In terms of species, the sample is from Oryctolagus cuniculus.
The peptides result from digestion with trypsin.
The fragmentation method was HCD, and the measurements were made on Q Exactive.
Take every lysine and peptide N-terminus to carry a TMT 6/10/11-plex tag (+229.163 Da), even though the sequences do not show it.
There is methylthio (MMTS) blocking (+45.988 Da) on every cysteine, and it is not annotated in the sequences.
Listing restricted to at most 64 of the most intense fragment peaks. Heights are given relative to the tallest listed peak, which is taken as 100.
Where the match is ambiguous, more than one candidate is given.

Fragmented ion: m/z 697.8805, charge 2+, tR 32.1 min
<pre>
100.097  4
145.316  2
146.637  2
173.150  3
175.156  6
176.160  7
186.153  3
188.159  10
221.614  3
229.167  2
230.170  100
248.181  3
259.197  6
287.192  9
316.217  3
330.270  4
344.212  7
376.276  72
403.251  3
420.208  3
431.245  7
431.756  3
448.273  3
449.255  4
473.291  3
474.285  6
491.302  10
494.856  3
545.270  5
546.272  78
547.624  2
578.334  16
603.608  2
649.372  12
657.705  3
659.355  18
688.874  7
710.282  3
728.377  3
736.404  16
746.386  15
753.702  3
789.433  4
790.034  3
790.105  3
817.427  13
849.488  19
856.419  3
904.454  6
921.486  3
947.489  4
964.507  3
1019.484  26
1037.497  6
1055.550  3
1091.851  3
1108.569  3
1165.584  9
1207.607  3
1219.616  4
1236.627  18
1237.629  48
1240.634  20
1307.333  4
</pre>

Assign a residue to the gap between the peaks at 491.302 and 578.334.
The gap amounts to 87.032; the matching residue is serine (S) at residue mass 87.032.

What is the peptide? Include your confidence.
GGSDLSASDK, 99%

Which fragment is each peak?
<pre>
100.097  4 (?)
145.316  2 (?)
146.637  2 (?)
173.150  3 (?)
175.156  6 (?)
176.160  7 (?)
186.153  3 (?)
188.159  10 (?)
221.614  3 (?)
229.167  2 (?)
230.170  100 (cleaved tag)
248.181  3 (?)
259.197  6 (a(1))
287.192  9 (b(1))
316.217  3 (a(2))
330.270  4 (?)
344.212  7 (b(2))
376.276  72 (y(1))
403.251  3 (a(3))
420.208  3 (?)
431.245  7 (b(3))
431.756  3 (?)
448.273  3 (?)
449.255  4 (?)
473.291  3 (y(2)-H2O)
474.285  6 (?)
491.302  10 (y(2))
494.856  3 (?)
545.270  5 (?)
546.272  78 (b(4))
547.624  2 (?)
578.334  16 (y(3))
603.608  2 (?)
649.372  12 (y(4))
657.705  3 (?)
659.355  18 (b(5))
688.874  7 (p-H2O^2+)
710.282  3 (?)
728.377  3 (b(6)-H2O)
736.404  16 (y(5))
746.386  15 (b(6))
753.702  3 (?)
789.433  4 (a(7))
790.034  3 (?)
790.105  3 (?)
817.427  13 (b(7))
849.488  19 (y(6))
856.419  3 (?)
904.454  6 (b(8))
921.486  3 (?)
947.489  4 (y(7)-NH3)
964.507  3 (y(7))
1019.484  26 (b(9))
1037.497  6 (?)
1055.550  3 (?)
1091.851  3 (?)
1108.569  3 (y(9))
1165.584  9 (?)
1207.607  3 (?)
1219.616  4 (?)
1236.627  18 (?)
1237.629  48 (?)
1240.634  20 (?)
1307.333  4 (?)
</pre>